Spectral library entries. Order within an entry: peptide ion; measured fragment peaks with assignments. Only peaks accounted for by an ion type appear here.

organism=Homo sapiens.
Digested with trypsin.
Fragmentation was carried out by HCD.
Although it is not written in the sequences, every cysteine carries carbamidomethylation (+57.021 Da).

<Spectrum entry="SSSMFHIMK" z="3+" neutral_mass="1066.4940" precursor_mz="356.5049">
<x>110.072 120.081 129.102 130.087 147.077 147.113 157.061 175.071 191.085 219.080 223.156 244.094 251.150 257.140 264.651 278.153 285.135 338.186 382.191 391.238 398.219 403.708 416.176 447.222 490.740 503.207 510.285 528.297 529.263 675.364 806.405</x>
<intensity>360 280 344 374 999 475 72 467 554 171 195 21 247 91 98 340 540 184 58 376 645 177 273 237 58 193 25 433 219 874 225</intensity>
<annotation>"immonium H" "immonium F" "y1-18" "y1-17" "a2" "y1" "b2-18" "b2" "internal-SM-28" "internal-SM" "internal-HI-28" "b3-18" "internal-HI" "internal-FH-28" "y4^2" "y2" "internal-FH" "y5^2" "internal-HIM" "y3" "internal-FHI" "y6^2" "internal-MFH" "y7^2" "y8^2" "internal-SMFH" "y4-18" "y4" "internal-MFHI" "y5" "y6"</annotation>
</Spectrum>
Confidence: 0.99

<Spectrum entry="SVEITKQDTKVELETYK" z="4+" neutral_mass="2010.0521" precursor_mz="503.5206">
<x>101.071 102.055 129.102 130.086 136.075 147.112 159.112 187.107 310.175 411.224 473.233 653.349 668.835 741.393 782.390 791.918 881.458</x>
<intensity>54 116 920 197 371 282 999 151 92 74 57 93 42 39 129 53 131</intensity>
<annotation>"immonium Q" "immonium E" "y1-18" "y1-17" "immonium Y" "y1" "a2" "b2" "y2" "y3" "internal-TKQD" "y5" "y11-17^2" "y12^2" "y6" "y13^2" "y7"</annotation>
</Spectrum>
Confidence: 0.99

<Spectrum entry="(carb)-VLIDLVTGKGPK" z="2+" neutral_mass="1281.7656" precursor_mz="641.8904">
<x>115.087 129.102 130.086 143.081 147.112 185.165 186.123 199.180 201.123 213.159 227.174 228.170 229.117 244.164 256.164 287.170 301.187 342.201 369.247 429.281 484.274 486.300 587.349 686.419 799.502 896.526 914.528 1140.688</x>
<intensity>453 280 44 829 55 133 44 266 37 148 49 59 57 49 999 74 257 352 76 65 126 198 402 377 235 52 625 51</intensity>
<annotation>"a1" "y1-18" "y1-17" "b1" "y1" "internal-LV-28" "internal-GK" "internal-LI-28" "internal-VT" "internal-LV" "internal-LI" "a2" "internal-ID" "y2" "b2" "internal-TGK" "y3" "internal-LID" "b3" "y4" "b4" "y5" "y6" "y7" "y8" "y9-18" "y9" "y11"</annotation>
</Spectrum>
Confidence: 0.99